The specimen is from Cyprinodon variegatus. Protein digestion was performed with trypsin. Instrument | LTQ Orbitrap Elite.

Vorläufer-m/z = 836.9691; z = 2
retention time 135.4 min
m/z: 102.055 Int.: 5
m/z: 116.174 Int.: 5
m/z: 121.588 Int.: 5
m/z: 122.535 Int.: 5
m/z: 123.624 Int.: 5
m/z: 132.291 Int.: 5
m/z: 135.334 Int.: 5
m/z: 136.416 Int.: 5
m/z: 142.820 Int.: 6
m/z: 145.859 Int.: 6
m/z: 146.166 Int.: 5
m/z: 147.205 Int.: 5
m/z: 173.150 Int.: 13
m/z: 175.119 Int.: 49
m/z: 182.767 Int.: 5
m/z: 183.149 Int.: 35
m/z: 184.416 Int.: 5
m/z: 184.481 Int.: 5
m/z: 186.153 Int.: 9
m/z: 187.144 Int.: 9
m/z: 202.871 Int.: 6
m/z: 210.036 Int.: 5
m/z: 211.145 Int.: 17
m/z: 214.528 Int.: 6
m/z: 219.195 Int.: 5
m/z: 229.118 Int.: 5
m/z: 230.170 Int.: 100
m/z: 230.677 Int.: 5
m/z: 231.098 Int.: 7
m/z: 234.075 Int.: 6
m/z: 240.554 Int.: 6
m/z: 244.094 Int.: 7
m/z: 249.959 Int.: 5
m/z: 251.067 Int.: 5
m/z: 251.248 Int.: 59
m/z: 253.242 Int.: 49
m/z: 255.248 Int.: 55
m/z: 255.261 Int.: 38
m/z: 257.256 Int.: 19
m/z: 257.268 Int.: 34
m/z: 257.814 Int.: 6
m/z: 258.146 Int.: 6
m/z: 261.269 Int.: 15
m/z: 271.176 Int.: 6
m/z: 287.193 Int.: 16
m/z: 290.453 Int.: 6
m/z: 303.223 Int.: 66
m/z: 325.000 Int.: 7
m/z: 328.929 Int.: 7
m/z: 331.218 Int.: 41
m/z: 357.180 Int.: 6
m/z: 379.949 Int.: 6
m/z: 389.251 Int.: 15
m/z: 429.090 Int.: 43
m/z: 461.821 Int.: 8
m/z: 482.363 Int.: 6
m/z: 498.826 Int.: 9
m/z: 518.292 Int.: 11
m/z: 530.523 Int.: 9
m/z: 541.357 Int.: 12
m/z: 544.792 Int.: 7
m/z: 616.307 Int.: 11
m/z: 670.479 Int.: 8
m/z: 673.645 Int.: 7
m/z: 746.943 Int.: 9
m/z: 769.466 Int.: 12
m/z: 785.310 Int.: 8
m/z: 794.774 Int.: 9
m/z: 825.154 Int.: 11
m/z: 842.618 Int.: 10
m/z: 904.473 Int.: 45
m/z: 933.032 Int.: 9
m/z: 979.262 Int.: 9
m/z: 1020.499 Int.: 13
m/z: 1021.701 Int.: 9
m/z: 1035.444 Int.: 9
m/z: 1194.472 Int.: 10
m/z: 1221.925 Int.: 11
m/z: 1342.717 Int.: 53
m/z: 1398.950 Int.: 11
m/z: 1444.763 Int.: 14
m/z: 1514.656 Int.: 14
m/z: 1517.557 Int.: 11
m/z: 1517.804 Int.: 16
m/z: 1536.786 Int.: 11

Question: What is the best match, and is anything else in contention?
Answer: (+229.16)-TPILDSAVEETLR (prob. 98%)

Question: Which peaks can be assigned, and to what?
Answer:
mz,ion
102.055,Imm-E
175.119,y(1)
230.170,intact tag
258.146,internal SAV
271.176,y(2)-NH3
303.223,a(1)
331.218,b(1)
389.251,y(3)
518.292,y(4)
541.357,b(3)
769.466,b(5)
904.473,y(8)
1342.717,y(12)

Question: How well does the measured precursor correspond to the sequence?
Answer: The calculated m/z equals 836.9696; accordingly, the error equals -0.6 ppm.